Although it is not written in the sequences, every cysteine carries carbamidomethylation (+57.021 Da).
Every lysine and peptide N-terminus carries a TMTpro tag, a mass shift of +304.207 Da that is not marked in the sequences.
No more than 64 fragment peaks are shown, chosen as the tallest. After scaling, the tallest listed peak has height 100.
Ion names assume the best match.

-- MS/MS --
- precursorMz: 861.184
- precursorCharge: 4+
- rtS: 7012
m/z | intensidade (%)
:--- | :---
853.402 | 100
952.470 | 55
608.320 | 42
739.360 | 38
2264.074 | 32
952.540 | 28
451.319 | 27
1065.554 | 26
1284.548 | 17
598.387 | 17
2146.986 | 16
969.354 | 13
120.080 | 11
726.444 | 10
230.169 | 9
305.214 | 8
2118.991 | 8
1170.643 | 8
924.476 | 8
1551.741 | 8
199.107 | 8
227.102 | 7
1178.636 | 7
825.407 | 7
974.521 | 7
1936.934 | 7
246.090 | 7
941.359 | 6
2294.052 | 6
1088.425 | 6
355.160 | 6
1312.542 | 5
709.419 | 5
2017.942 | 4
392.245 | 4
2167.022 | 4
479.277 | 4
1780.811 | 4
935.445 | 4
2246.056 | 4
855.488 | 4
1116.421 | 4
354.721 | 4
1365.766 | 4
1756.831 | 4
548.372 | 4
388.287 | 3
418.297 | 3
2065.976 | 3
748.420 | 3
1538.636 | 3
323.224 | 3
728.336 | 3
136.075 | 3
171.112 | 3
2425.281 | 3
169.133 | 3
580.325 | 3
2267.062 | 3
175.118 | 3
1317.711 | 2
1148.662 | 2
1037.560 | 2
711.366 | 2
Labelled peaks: 451.319 (y1) | 598.387 (y2) | 726.444 (y3) | 855.488 (y4) | 952.540 (y5) | 1148.662 (y7) | 1936.934 (y14) | 2065.976 (y15) | 2167.022 (y16) | 2264.074 (y17) | 392.245 (b1) | 479.277 (b2) | 608.320 (b3) | 739.360 (b4) | 853.402 (b5) | 952.470 (b6) | 1065.554 (b7) | 1178.636 (b8) | 1756.831 (b14) | 2017.942 (b16) | 2146.986 (b17) | 2294.052 (b18) | 709.419 (y3-NH3) | 2246.056 (y17-H2O) | 935.445 (b6-NH3) | 580.325 (a3) | 711.366 (a4) | 825.407 (a5) | 924.476 (a6) | 1037.560 (a7) | 2118.991 (a17) | 171.112 (PT-CO internal) | 199.107 (PT internal) | 227.102 (PE internal) | 246.090 (MN internal) | 355.160 (PEQ internal) | 120.080 (immonium F) | 305.214 (cleaved tag)
Proposed peptides: {"SSEMNVLIPTEGGDFNEFPVPEQFK plus a sodium ion in place of a proton (+21.982 Da), site not determined": "highly likely, 90%"}
From protein: Adenylyl cyclase-associated protein 1 (Cap1, P40124); Taxon: Mus musculus

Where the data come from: Species of origin: Mus musculus. Conditions of this sample: material: chondrocytes; extract: total protein (unenriched); fraction: 11. Protease: trypsin. MS/MS acquired on Orbitrap Fusion Lumos.